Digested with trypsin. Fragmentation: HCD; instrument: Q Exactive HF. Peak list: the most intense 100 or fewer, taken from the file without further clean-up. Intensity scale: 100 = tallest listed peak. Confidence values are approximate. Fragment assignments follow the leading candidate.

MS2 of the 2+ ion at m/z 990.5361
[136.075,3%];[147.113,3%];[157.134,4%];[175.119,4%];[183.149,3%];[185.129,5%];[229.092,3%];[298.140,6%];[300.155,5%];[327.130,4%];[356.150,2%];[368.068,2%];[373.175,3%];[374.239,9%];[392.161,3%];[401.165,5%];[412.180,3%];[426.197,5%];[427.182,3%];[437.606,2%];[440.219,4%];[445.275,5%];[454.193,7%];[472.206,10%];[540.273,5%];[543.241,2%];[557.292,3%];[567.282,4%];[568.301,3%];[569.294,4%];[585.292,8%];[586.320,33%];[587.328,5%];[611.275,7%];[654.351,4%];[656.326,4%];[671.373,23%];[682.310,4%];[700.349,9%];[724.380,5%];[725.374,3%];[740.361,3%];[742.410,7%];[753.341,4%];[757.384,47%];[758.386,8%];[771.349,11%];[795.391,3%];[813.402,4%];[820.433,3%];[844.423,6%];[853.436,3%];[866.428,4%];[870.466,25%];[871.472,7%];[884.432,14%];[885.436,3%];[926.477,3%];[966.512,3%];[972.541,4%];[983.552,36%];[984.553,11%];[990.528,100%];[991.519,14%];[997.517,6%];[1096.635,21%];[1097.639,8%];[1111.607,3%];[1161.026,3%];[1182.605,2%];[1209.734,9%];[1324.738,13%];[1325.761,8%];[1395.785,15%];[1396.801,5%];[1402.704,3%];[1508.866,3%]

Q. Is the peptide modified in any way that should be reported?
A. Negative.

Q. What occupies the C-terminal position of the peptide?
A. That is lysine (K).

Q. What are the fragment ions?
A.
y1: 147.113
y3: 374.239
y5: 586.320
y6: 700.349
y7: 757.384
y8: 870.466
y9: 983.552
y10: 1096.635
y11: 1209.734
y12: 1324.738
y13: 1395.785
y14: 1508.866
b2: 185.129
b5: 472.206
b6: 585.292
b7: 656.326
b8: 771.349
b9: 884.432
b10: 997.517
y5-H2O: 568.301
y5-NH3: 569.294
y7-NH3: 740.361
y8-NH3: 853.436
y9-NH3: 966.512
b5-H2O: 454.193
b6-H2O: 567.282
b8-H2O: 753.341
b9-H2O: 866.428
a2: 157.134
a6: 557.292
int(DLA): 300.155
int(NPD): 327.130
int(LGDD): 401.165
y5 isotope: 587.328
y7 isotope: 758.386
y8 isotope: 871.472
b9 isotope: 885.436
y9 isotope: 984.553
y10 isotope: 1097.639

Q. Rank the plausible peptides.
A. ALGDDLADLILIGNPDNLK, near certain, 99%

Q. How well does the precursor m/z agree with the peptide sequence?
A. The computed m/z is 990.5360; the error is therefore +0.1 ppm.